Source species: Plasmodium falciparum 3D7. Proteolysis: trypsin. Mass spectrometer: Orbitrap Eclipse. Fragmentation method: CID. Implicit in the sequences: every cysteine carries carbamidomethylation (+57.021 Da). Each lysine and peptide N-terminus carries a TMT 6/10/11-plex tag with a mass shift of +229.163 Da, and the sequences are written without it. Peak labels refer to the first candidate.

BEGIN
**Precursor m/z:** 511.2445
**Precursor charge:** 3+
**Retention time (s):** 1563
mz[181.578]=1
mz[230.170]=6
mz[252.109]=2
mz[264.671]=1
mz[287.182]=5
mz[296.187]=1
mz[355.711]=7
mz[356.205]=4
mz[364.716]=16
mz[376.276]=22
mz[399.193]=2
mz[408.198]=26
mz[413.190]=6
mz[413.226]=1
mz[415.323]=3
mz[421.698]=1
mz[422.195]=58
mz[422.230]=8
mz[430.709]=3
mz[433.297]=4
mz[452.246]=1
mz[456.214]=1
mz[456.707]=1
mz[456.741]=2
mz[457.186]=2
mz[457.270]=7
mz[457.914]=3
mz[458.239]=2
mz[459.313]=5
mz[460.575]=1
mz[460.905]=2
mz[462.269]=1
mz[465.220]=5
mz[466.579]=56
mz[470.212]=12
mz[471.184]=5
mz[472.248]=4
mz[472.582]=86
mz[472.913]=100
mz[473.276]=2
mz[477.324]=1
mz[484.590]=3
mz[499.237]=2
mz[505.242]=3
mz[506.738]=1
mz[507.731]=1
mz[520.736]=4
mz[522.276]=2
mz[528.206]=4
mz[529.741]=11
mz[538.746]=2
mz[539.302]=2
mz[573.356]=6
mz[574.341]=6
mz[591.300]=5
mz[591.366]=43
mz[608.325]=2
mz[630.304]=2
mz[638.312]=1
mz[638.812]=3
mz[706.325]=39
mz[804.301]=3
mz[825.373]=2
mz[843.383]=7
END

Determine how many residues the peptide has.
It contains 8 residues.

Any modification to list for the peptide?
Yes, this peptide has phosphorylation on S3.

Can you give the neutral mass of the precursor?
Evaluating 3 × (m/z − 1.00728) gives 1530.712 Da.

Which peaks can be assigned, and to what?
- 376.28: y1 +K
- 477.32: y2 +T
- 591.37: y3 +N
- 296.19: y3++
- 364.72: y4++ +H
- 422.23: y5++ +D
- 522.28: b2 +YE
- 804.30: b4 +S[Phospho]D
- 471.18: b5++ +H
- 528.21: b6++ +N
- 459.31: y2-H2O
- 573.36: y3-H2O
- 574.34: y3-NH3
- 287.18: y3-H2O++
- 355.71: y4-H2O++
- 356.21: y4-NH3++
- 413.23: y5-H2O++
- 456.74: y6-H3PO4++
- 591.30: b3-H3PO4
- 706.33: b4-H3PO4
- 843.38: b5-H3PO4
- 422.20: b5-H3PO4++
- 529.74: b7-H3PO4++
- 505.24: parent-H2O+++
- 252.11: int HN
- 230.17: cleaved tag

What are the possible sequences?
YES[Phospho]DHNTK [high, 99%]

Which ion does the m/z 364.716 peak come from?
The peak at m/z 364.716 is y4++: the last 4 residues (HNTK), charge 2+.